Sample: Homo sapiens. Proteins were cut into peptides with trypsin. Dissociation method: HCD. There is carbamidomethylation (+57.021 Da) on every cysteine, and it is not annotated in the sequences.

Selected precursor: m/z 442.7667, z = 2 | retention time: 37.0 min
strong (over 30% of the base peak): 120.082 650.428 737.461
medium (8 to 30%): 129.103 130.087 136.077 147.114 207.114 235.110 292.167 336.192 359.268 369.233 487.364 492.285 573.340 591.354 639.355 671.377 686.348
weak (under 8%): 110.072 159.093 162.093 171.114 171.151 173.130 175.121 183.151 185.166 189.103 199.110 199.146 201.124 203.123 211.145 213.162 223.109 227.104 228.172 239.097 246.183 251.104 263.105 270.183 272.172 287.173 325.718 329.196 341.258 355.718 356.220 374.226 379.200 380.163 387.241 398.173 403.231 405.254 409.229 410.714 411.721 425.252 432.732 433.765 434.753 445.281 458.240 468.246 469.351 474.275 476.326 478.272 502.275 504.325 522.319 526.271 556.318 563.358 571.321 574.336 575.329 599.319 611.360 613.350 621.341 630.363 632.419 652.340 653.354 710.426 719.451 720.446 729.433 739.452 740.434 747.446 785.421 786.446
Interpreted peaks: 147.114 y1 +K, 246.183 y2 +V, 359.268 y3 +L, 487.364 y4 +K, 650.428 y5 +Y, 325.718 y5^2, 737.461 y6 +S, 369.233 y6^2, 235.110 b2 +FS, 398.173 b3 +Y, 526.271 b4 +K, 639.355 b5 +L, 129.103 y1-H2O, 130.087 y1-NH3, 228.172 y2-H2O, 341.258 y3-H2O, 469.351 y4-H2O, 719.451 y6-H2O, 380.163 b3-H2O, 621.341 b5-H2O, 207.114 a2, 611.360 a5, 433.765 precursor-H2O^2, 185.166 int LV-CO, 213.162 int LV, 223.109 int SY-CO, 251.104 int SY, 292.167 int YK, 379.200 int SYK, 405.254 int YKL, 492.285 int SYKL, 504.325 int YKLV, 120.082 F immonium, 136.077 Y immonium
Peptide candidates:
1. FSYKLVK | 99%
Modifications: none
Elemental formula: C44H69N9O10
Precursor mass error: +2.4 ppm
Matched intensity: 71%
Source protein: Arrestin domain-containing protein 1 (ARRDC1, Q8N5I2)
Protein positions: 156-162
Taxon: Homo sapiens
Observed mass: 883.519 Da
Order taken from the database: none